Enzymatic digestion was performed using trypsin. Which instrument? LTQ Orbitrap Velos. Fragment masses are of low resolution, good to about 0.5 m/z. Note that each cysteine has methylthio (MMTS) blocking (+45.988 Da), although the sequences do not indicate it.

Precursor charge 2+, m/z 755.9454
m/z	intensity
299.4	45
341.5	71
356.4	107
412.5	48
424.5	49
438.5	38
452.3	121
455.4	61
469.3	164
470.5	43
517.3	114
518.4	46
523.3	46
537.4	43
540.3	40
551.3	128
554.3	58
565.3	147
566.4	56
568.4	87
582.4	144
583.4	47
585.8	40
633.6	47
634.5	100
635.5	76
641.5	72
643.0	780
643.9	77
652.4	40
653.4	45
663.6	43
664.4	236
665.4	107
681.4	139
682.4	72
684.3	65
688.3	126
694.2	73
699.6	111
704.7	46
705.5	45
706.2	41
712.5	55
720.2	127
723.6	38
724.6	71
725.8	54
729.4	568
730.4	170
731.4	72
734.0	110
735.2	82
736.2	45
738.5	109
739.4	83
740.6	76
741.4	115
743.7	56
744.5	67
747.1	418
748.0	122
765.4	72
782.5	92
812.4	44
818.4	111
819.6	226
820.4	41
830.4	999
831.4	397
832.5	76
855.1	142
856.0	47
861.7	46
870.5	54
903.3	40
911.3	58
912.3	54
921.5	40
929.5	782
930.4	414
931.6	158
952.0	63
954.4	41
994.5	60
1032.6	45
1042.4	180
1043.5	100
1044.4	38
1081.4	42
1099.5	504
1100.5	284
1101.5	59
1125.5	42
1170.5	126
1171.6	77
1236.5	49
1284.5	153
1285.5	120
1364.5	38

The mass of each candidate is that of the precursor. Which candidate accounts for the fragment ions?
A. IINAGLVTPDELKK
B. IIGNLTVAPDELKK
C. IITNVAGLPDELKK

Option A, IINAGLVTPDELKK. Matched b and y ions stand at 20 for A, 10 for B and 10 for C.

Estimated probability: 0.99
Fragment ions: 452.3: b5-NH3, 469.3: b5, 470.5: b5 isotope, 517.3: y4, 518.4: y4 isotope, 554.3: a6, 565.3: b6-NH3, 566.4: b6-NH3 isotope, 582.4: b6, 583.4: b6 isotope, 643.0: y12^2, 664.4: b7-NH3, 665.4: b7-NH3 isotope, 681.4: b7, 682.4: b7 isotope, 699.6: y13^2, 729.4: y6, 730.4: y6 isotope, 747.1: precursor-H2O^2, 765.4: b8-NH3, 782.5: b8, 812.4: y7-H2O, 830.4: y7, 831.4: y7 isotope, 929.5: y8, 930.4: y8 isotope, 994.5: b10, 1042.4: y9, 1043.5: y9 isotope, 1099.5: y10, 1100.5: y10 isotope, 1170.5: y11, 1171.6: y11 isotope, 1284.5: y12, 1285.5: y12 isotope